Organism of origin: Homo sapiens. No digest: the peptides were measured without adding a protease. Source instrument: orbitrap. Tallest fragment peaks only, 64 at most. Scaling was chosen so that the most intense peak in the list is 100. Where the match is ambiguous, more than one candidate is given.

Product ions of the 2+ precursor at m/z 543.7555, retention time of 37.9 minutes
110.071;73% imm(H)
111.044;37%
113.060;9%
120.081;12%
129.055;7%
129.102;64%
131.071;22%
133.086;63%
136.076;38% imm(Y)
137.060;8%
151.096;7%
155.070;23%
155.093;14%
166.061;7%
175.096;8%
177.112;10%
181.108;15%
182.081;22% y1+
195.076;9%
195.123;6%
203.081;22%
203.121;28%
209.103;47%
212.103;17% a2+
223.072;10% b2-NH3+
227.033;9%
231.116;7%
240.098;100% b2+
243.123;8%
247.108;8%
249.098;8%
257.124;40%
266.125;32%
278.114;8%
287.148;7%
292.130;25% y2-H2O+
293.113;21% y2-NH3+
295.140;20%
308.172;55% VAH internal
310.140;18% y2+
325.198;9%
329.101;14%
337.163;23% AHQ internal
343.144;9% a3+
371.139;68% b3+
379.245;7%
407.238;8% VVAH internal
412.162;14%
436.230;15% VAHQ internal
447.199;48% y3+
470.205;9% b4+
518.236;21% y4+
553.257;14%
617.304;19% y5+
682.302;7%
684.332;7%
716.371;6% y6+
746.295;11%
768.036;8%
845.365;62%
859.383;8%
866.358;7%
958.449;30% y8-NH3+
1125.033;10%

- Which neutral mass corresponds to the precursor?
  First m/z − 1.00728, then × 2: 1085.496 Da.

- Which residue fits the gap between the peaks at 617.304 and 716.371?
  A residue mass of 99.068, that of valine (V), matches the observed gap of 99.067.

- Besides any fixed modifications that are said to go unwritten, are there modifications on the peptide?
  Yes, modified as follows: cyclisation to pyroglutamate on the N-terminus.

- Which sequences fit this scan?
  (pyro)-QQMVVAHQY
Chance of being right: 0.99

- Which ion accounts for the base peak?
  m/z 240.098 is b2+: the first 2 residues (QQ), charge 1+.

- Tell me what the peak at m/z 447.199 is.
  mz=447.199; ion=y3+; description=the last 3 residues (HQY), charge 1+